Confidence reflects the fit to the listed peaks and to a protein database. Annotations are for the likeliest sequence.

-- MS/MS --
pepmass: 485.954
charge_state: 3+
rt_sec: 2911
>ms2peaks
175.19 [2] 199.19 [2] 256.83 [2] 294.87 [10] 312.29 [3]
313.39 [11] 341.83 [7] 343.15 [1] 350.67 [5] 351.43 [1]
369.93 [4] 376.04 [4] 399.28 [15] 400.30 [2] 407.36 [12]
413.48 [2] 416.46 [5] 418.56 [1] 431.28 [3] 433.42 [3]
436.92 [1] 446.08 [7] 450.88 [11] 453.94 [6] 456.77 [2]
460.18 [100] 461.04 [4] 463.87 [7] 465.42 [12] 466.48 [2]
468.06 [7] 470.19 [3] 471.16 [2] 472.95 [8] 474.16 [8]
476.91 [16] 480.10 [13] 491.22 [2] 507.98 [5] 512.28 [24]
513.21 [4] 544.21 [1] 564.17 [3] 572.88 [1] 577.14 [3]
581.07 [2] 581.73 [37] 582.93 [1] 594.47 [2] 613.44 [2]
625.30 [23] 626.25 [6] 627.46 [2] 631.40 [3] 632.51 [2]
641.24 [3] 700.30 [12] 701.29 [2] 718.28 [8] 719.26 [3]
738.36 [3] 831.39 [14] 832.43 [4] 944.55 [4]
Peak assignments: 512.28 y(4), 625.30 y(5), 399.28 y(3), 831.39 b(6), 480.10 precursor-H2O 3+, 407.36 b(6)-H2O 2+, 700.30 b(5)-H2O, 313.39 y(5) 2+, 718.28 b(5), 626.25 y(5) isotope, 350.67 b(5)-H2O 2+, 944.55 b(7), 513.21 y(4) isotope, 832.43 b(6) isotope, 738.36 y(6), 719.26 b(5) isotope, 641.24 b(10) 2+, 631.40 b(4), 456.77 y(8) 2+, 400.30 y(3) isotope
Peptide call: [TMT6plex]-VTNSSIIISHR (99%)
Mods: a TMT 6/10/11-plex tag on the N-terminus | Calculated mass: 1454.8408 Da | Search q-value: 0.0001 | Precursor neutral mass: 1454.840 Da | Stretches of unproven order: V1-N3, S9-H10

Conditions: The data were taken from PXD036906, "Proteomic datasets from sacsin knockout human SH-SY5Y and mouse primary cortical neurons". The biological material was derived from Mus musculus. Proteolytic enzyme: trypsin. These are CID spectra. Fragments were measured at unit resolution, so match them within 0.5 m/z.